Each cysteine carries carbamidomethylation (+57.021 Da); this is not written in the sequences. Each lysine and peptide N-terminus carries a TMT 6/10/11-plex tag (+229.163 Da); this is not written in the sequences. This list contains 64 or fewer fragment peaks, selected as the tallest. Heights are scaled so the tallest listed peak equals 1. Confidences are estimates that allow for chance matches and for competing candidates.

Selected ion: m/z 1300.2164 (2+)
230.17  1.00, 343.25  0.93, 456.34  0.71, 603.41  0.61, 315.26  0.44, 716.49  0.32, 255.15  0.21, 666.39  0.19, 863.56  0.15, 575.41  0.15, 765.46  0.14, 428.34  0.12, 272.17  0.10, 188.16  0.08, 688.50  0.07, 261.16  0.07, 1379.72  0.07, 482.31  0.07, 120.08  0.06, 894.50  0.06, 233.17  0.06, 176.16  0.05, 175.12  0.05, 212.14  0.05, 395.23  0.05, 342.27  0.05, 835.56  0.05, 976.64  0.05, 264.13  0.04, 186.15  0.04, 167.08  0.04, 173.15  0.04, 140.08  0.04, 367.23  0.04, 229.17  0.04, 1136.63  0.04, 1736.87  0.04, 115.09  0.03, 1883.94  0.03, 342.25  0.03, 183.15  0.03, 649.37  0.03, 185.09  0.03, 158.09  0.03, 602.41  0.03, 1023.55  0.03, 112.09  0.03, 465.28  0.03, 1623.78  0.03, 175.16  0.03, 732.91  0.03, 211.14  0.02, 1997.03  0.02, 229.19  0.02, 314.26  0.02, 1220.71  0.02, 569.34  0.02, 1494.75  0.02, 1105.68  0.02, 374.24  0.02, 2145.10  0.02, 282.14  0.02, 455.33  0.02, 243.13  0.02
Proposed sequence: LLFLFLEDNELEEVPSPLPR (confident)
PTMs: only the fixed ones
Calculated monoisotopic mass: 2598.4148 Da
Precursor mass error: +1.3 ppm
Intensity explained: 91%
Cleavages seen: 17 of 19
Stretches of unproven order: N9-E10, P17-L18
Identified fragments: 175.12 is y1 +R | 272.17 is y2 +P | 482.31 is y4 +PL | 569.34 is y5 +S | 666.39 is y6 +P | 765.46 is y7 +V | 894.50 is y8 +E | 1023.55 is y9 +E | 1136.63 is y10 +L | 1379.72 is y12 +NE | 1494.75 is y13 +D | 1623.78 is y14 +E | 1736.87 is y15 +L | 1883.94 is y16 +F | 1997.03 is y17 +L | 343.25 is b1 +L | 456.34 is b2 +L | 603.41 is b3 +F | 716.49 is b4 +L | 863.56 is b5 +F | 976.64 is b6 +L | 1105.68 is b7 +E | 1220.71 is b8 +D | 158.09 is y1-NH3 | 255.15 is y2-NH3 | 465.28 is y4-NH3 | 649.37 is y6-NH3 | 315.26 is a1 | 428.34 is a2 | 575.41 is a3 | 688.50 is a4 | 835.56 is a5 | 167.08 is int(PS-H2O) | 183.15 is int(PL-CO) | 185.09 is int(PS) | 211.14 is int(PL) | 233.17 is int(LF-CO) | 243.13 is int(LE) | 261.16 is int(LF) | 264.13 is int(PSP-H2O) | 282.14 is int(PSP) | 374.24 is int(LFL) | 395.23 is int(PSPL) | 112.09 is R-NH3 immonium | 120.08 is F immonium | 230.17 is intact tag

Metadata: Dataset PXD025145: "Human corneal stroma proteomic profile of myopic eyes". The analysed material came from Homo sapiens. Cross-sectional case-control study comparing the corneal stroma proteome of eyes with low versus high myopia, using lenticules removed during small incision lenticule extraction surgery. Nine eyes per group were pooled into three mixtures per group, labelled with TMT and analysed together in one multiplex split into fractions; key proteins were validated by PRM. enzyme=trypsin. Fragmentation: HCD; instrument: Q Exactive.